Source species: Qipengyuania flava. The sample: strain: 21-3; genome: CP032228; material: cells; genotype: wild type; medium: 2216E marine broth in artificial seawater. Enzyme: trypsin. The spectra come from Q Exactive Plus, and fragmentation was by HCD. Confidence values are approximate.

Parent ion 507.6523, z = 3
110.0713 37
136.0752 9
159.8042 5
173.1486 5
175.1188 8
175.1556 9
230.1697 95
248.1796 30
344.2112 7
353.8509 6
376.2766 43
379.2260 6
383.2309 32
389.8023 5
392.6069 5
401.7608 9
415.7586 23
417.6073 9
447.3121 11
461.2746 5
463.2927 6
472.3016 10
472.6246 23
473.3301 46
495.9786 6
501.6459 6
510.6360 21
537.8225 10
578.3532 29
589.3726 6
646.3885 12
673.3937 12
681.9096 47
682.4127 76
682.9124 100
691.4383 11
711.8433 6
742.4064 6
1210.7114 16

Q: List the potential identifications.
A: (tmt)-NK(tmt)EIMAK(tmt), 0.99

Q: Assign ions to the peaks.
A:
  230.1697 cleaved tag
  376.2766 y1
  578.3532 y3
  415.7586 b3^2+
  691.4383 y4
  447.3121 y2
  472.3016 b4^2+
  537.8225 b5^2+
  344.2112 b1
  463.2927 b4-H2O^2+
  589.3726 y6^2+
  501.6459 p-H2O^3+

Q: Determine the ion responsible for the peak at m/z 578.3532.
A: m/z 578.3532 represents y3, namely the last 3 residues (MAK), charge 1+.